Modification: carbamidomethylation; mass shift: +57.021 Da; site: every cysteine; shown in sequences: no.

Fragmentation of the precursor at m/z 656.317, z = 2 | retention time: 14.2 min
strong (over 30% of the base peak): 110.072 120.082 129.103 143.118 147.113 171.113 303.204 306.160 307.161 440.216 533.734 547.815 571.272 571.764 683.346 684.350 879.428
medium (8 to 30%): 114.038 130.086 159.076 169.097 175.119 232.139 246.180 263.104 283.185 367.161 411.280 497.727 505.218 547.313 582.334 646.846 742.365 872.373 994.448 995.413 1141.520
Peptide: AVFDHCAAHGVK
Estimated confidence: 99%
Alternatives: nothing close
Calculated mass: 1310.6190 Da
Bonds covered: 9 of 11
Protein: NAD-dependent epimerase/dehydratase domain-containing protein (MXAN_1595, Q1DBX6)
Location: 93-104
Species: Myxococcus xanthus
Ion assignments: y1-H2O at 129.103, a2 at 143.118, imm(F) at 120.082, imm(H) at 110.072, b10 2+ at 533.734, b2 at 171.113, y8 2+ at 440.216, y3 at 303.204, y1 at 147.113, y8 at 879.428, y10 2+ at 571.272, y7 at 742.365, b8 at 872.373, y10 at 1141.520, y9 at 994.448, y1-NH3 at 130.086, y6 at 582.334, b9 2+ at 505.218, y9 2+ at 497.727, y2 at 246.180, internal FD at 263.104

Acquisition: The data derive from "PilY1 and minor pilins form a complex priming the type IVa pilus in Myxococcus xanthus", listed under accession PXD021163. The biological source of the sample is Myxococcus xanthus DK 1622. Sample conditions: strain: DK1622 derivative. Peptides were produced with trypsin as the protease. Measurements were performed with Q Exactive as the instrument.